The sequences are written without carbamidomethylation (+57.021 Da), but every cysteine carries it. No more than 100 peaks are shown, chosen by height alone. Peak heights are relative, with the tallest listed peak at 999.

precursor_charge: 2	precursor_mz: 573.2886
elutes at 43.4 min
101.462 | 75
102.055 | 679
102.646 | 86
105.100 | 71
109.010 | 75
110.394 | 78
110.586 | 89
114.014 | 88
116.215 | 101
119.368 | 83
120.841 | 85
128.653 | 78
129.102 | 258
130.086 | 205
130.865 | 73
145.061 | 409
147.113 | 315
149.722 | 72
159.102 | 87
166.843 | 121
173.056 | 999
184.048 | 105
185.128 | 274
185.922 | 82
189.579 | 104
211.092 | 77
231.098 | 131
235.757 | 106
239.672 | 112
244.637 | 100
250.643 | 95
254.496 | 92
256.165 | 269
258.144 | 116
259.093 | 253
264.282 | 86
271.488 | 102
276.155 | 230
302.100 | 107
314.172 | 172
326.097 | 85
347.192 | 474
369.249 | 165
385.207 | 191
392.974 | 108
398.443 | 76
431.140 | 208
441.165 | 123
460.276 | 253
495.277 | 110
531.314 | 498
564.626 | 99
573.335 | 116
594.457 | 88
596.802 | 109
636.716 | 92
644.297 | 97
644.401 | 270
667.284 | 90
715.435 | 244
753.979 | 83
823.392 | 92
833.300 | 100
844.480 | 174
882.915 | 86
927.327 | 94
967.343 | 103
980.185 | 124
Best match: [+43.0058]-EEEAIALAEK - 99%
Calculated monoisotopic mass: 1144.5612 Da
Cleavages seen: 9 of 9
Measured neutral mass: 1144.563 Da
Residues whose order the peaks leave open: none
Explained peaks:
- imm(E), 102.055
- y1-H2O, 129.102
- y1-NH3, 130.086
- a1, 145.061
- y1, 147.113
- b1, 173.056
- AI internal, 185.128
- EE-CO internal, 231.098
- AIA internal, 256.165
- y2-H2O, 258.144
- EE internal, 259.093
- y2, 276.155
- b2, 302.100
- EAI internal, 314.172
- y3, 347.192
- AIAL internal, 369.249
- EAIA internal, 385.207
- b3, 431.140
- y4, 460.276
- y5, 531.314
- y6, 644.401
- y7, 715.435
- y8, 844.480

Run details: The origin of the sample is Homo sapiens. Sample details: clinical group: histologically normal; time: adult; material: adrenal gland; extract: basic reversed-phase peptide fractionation; method: basic reversed-phase fractionation, LTQ Orbitrap Velos; fraction: 32. The digesting enzyme was trypsin. Fragmented using HCD.